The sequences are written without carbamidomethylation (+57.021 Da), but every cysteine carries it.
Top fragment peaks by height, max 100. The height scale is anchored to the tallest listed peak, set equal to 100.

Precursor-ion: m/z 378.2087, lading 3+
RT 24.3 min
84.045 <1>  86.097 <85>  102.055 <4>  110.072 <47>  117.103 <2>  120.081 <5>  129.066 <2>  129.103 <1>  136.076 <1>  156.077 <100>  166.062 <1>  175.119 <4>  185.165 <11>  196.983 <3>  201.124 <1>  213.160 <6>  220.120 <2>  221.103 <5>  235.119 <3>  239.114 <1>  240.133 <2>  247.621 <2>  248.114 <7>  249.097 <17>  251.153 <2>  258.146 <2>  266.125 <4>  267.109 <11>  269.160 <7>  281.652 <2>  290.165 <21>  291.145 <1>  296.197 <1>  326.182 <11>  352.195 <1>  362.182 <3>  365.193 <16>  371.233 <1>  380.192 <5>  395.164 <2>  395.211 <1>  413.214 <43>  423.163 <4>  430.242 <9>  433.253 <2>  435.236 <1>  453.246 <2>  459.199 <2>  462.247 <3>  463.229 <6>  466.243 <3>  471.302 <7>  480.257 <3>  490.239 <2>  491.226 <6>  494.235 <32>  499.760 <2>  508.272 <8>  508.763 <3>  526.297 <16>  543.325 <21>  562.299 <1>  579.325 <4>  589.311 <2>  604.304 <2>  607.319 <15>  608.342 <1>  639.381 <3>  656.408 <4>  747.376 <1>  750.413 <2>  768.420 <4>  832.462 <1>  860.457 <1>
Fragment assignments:
m/z 156.077: y1
m/z 86.097: immonium L/I
m/z 110.072: immonium H
m/z 413.214: y4
m/z 494.235: b4
m/z 249.097: HE-H2O internal
m/z 365.193: b3
m/z 526.297: y5
m/z 607.319: b5
m/z 267.109: HE internal
m/z 326.182: y3
m/z 508.272: y9-H2O++
m/z 269.160: y2
m/z 380.192: HEI internal
m/z 768.420: y7
m/z 102.055: immonium E
m/z 266.125: QH internal
m/z 579.325: a5
m/z 362.182: HEI-H2O internal
m/z 508.763: y9-NH3++
m/z 639.381: y6
m/z 466.243: a4
m/z 453.246: y8++
m/z 395.164: QHE internal
m/z 750.413: y7-H2O
m/z 258.146: LSG internal
m/z 240.133: LSG-H2O internal
m/z 589.311: b5-H2O
m/z 247.621: b4++
m/z 239.114: HE-CO internal
m/z 84.045: immonium E-H2O
m/z 201.124: LS internal
m/z 352.195: b6-NH3++
Putative peptide: VQHEILSGLH (confident)
Mods: none; Monoisotopic mass: 1131.6037 Da; Mass error: +0.5 ppm; Intensity explained: 74%; Cleavages seen: 8 of 9; Residues the ladder does not order: V1-Q2

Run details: The specimen is from Sordaria macrospora. Conditions of this sample: strain: R19027 (wild type); genotype: wild type; genome: PRJNA391581; material: mycelium; time: 7 days; medium: BMM liquid medium; method: trypsin digestion, pH 8. Protein digestion was performed with trypsin.